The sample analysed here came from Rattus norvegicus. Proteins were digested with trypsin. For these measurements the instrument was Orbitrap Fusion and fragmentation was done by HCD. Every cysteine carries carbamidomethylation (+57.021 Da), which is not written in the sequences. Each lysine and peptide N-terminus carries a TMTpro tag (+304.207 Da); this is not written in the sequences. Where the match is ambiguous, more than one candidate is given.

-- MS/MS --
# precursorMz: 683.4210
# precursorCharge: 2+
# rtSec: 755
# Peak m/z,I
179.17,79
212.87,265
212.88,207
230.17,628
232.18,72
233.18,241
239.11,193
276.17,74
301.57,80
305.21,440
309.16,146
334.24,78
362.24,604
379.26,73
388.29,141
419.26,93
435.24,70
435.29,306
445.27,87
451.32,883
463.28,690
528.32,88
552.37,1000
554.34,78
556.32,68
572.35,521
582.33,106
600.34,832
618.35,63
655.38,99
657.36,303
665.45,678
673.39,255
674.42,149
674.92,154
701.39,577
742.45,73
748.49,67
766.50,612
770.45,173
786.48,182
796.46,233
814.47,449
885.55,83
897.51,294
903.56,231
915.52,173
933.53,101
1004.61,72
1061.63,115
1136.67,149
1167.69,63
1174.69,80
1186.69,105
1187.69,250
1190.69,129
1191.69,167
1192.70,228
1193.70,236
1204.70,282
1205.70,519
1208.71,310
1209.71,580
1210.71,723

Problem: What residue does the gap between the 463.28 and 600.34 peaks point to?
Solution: The spacing comes out at 137.06. That corresponds to histidine (H), residue mass 137.06.

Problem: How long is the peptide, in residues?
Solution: It contains 7 residues.

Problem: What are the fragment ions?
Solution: {"451.32": "y_1", "552.37": "y_2", "665.45": "y_3", "766.50": "y_4", "903.56": "y_5", "1004.61": "y_6", "362.24": "b_1", "463.28": "b_2", "600.34": "b_3", "701.39": "b_4", "814.47": "b_5", "915.52": "b_6", "748.49": "y_4-H2O", "885.55": "y_5-H2O", "445.27": "b_2-H2O", "582.33": "b_3-H2O", "796.46": "b_5-H2O", "897.51": "b_6-H2O", "334.24": "a_1", "435.29": "a_2", "572.35": "a_3", "673.39": "a_4", "786.48": "a_5", "674.42": "precursor-H2O++", "239.11": "internal-TH", "305.21": "cleaved tag", "674.92": "precursor-H2O++ 13C"}

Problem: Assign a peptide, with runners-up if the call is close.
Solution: GTHTLTK (high, 99%)

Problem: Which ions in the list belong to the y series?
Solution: y1, y2, y3, y4, y5 and y6.

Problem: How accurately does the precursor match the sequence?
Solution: Taking 683.4209 as the calculated m/z, the error equals +0.1 ppm.